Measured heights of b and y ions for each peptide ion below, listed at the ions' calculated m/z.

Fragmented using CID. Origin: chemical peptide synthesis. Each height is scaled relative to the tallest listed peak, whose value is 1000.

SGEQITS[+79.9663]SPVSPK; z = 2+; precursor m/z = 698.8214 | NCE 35
244.166 / 610 (y2); 274.103 / 110 (b3); 307.679 / 10 (y6^2)
331.198 / 690 (y3); 391.178 / 30 (y7^2); 402.162 / 430 (b4)
430.266 / 50 (y4); 441.702 / 50 (y8^2); 498.244 / 290 (y9^2)
515.246 / 1000 (b5); 527.319 / 620 (y5); 562.273 / 250 (y10^2)
614.351 / 750 (y6); 616.294 / 760 (b6); 626.795 / 120 (y11^2)
655.305 / 130 (y12^2); 781.349 / 750 (y7); 783.292 / 90 (b7)
870.324 / 80 (b8); 882.397 / 910 (y8); 967.377 / 30 (b9)
995.481 / 460 (y9); 1066.445 / 200 (b10); 1123.539 / 50 (y10)
1153.477 / 200 (b11); 1250.530 / 20 (b12); 1252.582 / 20 (y11)

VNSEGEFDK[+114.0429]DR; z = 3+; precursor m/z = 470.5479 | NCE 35
175.119 / 20 (y1); 214.119 / 150 (b2); 266.646 / 40 (y3^2)
290.146 / 60 (y2); 301.151 / 20 (b3); 324.159 / 50 (y4^2)
397.693 / 250 (y5^2); 430.193 / 20 (b4); 490.725 / 230 (y7^2)
532.284 / 80 (y3); 555.247 / 90 (y8^2); 598.763 / 1000 (y9^2)
616.257 / 30 (b6); 618.262 / 30 (b10^2); 647.311 / 410 (y4)
655.784 / 390 (y10^2); 794.379 / 50 (y5); 980.443 / 20 (y7)

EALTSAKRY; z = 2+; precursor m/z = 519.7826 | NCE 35
182.081 / 105 (y1); 201.087 / 158 (b2); 312.677 / 53 (y5^2)
314.171 / 53 (b3); 338.182 / 211 (y2); 363.201 / 316 (y6^2)
415.219 / 105 (b4); 419.743 / 1000 (y7^2); 429.246 / 684 (b8^2)
455.261 / 421 (y8^2); 466.277 / 263 (y3); 502.251 / 368 (b5)
537.314 / 316 (y4); 624.346 / 790 (y5); 725.394 / 842 (y6)
838.478 / 158 (y7)

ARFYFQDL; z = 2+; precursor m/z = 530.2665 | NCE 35
228.146 / 80 (b2); 247.129 / 370 (y2); 343.176 / 20 (b5^2)
375.214 / 170 (b3); 407.206 / 100 (b6^2); 464.719 / 1000 (b7^2)
494.748 / 30 (y7^2); 522.256 / 670 (y4); 538.277 / 170 (b4)
685.319 / 260 (y5); 813.404 / 670 (b6); 832.388 / 150 (y6)
928.431 / 280 (b7)

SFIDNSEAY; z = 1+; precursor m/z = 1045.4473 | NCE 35
348.192 / 17 (b3); 463.219 / 68 (b4); 469.193 / 17 (y4)
577.262 / 153 (b5); 583.236 / 68 (y5); 664.294 / 169 (b6)
698.263 / 153 (y6); 793.336 / 373 (b7); 811.347 / 373 (y7)
864.373 / 1000 (b8)

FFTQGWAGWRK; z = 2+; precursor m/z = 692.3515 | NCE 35
295.144 / 180 (b2); 303.214 / 90 (y2); 396.192 / 100 (b3)
402.219 / 20 (y6^2); 430.730 / 90 (y7^2); 489.293 / 160 (y3)
494.759 / 80 (y8^2); 524.250 / 40 (b4); 545.283 / 1000 (y9^2)
546.315 / 470 (y4); 581.272 / 60 (b5); 617.352 / 550 (y5)
618.817 / 350 (y10^2); 619.299 / 190 (b10^2); 767.351 / 70 (b6)
803.431 / 320 (y6); 838.388 / 50 (b7); 860.453 / 740 (y7)
895.410 / 30 (b8); 988.511 / 230 (y8); 1081.489 / 20 (b9)
1089.559 / 360 (y9); 1236.627 / 30 (y10); 1237.590 / 100 (b10)